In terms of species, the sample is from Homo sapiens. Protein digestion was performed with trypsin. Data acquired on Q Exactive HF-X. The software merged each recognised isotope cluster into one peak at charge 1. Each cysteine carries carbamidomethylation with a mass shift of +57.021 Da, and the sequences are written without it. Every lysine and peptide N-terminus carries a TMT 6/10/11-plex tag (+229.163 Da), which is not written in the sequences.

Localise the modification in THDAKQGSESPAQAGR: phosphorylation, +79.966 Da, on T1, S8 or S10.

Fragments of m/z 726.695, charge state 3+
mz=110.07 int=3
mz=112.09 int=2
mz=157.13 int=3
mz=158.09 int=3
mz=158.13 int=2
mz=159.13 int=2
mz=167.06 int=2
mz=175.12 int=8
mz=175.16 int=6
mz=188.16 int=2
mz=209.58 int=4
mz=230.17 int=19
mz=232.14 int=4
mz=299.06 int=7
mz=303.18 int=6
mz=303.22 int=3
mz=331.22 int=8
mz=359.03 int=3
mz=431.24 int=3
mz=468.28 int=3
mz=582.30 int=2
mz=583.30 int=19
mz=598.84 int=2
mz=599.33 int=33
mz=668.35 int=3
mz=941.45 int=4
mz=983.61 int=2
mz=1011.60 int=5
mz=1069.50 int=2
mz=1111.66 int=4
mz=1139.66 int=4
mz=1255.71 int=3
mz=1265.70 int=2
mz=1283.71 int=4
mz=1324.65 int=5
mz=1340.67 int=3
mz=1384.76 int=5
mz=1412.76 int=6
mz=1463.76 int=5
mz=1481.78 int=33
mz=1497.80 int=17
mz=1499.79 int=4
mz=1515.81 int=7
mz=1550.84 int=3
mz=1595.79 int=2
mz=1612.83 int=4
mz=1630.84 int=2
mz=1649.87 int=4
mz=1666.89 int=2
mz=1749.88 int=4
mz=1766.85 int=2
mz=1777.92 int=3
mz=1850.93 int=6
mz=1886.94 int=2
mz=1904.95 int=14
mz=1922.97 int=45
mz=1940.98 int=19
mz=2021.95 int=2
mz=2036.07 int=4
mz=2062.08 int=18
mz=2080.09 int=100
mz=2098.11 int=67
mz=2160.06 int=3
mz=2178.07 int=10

On the basis of b8 at 1283.71 and b9 at 1412.76, the site that fits is S10, not S8. Evidence: b1 at 331.22, b3 at 583.30 and b9 at 1412.76. Fits S10. Does not fit T1. The position is S10, as in THDAKQGSES(+79.97)PAQAGR.

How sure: 0.99
Marked peaks: [(110.07, "imm(H)"), (112.09, "imm(R-NH3)"), (158.09, "y1-NH3"), (175.12, "y1"), (230.17, "intact tag"), (232.14, "y2"), (303.18, "y3"), (303.22, "a1"), (331.22, "b1"), (431.24, "y4"), (468.28, "b2"), (582.30, "y6-NH3"), (583.30, "b3"), (598.84, "b7^2+"), (599.33, "y6"), (668.35, "y7-H3PO4"), (941.45, "y10-H3PO4"), (983.61, "a5"), (1011.60, "b5"), (1069.50, "y11-H3PO4"), (1111.66, "a6"), (1139.66, "b6"), (1255.71, "a8"), (1265.70, "b8-H2O"), (1283.71, "b8"), (1384.76, "a9"), (1412.76, "b9"), (1481.78, "b10-H3PO4"), (1497.80, "y13-H3PO4"), (1612.83, "y14-H3PO4"), (1649.87, "b12-H3PO4"), (1749.88, "y15-H3PO4"), (1777.92, "b13-H3PO4"), (2178.07, "precursor")]